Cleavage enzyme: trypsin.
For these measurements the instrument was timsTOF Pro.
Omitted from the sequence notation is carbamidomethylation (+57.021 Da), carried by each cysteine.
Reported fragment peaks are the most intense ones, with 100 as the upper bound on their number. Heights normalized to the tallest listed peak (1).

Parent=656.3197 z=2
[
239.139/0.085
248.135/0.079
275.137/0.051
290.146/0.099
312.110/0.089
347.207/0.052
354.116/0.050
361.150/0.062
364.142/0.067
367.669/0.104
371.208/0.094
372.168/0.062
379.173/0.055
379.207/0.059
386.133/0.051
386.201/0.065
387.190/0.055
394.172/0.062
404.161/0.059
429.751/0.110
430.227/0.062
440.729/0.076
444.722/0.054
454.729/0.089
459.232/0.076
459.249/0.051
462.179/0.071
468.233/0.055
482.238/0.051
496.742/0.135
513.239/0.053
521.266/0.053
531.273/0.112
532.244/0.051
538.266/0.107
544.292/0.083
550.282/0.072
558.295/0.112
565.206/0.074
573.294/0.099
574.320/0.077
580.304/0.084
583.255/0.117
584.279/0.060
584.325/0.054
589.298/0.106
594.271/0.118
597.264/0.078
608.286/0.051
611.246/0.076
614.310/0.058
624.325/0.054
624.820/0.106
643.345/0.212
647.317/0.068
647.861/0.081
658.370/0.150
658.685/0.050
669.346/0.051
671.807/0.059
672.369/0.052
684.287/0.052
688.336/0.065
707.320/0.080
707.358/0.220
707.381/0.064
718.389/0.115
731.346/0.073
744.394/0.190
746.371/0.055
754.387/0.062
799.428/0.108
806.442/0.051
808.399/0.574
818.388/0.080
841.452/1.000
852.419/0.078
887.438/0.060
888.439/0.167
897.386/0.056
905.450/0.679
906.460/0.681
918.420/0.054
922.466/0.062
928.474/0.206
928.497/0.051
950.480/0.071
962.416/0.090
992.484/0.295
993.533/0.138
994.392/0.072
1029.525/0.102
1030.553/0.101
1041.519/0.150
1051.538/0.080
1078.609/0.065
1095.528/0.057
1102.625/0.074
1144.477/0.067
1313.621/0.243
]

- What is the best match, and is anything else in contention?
  * AFTSPTLNTM(ox)GR 99%

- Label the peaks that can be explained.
  * 379.173 = y(3)
* 387.190 = TSPT internal
* 430.227 = TLNT internal
* 444.722 = y(8)-NH3^2
* 496.742 = y(9)^2
* 538.266 = y(10)-H2O^2
* 594.271 = y(5)
* 624.325 = prec-CH4SO^2
* 647.317 = prec-H2O^2
* 707.358 = y(6)
* 718.389 = b(7)
* 808.399 = y(7)
* 841.452 = y(8)-CH4SO
* 887.438 = y(8)-H2O
* 888.439 = y(8)-NH3
* 905.450 = y(8)
* 906.460 = y(8) isotope
* 992.484 = y(9)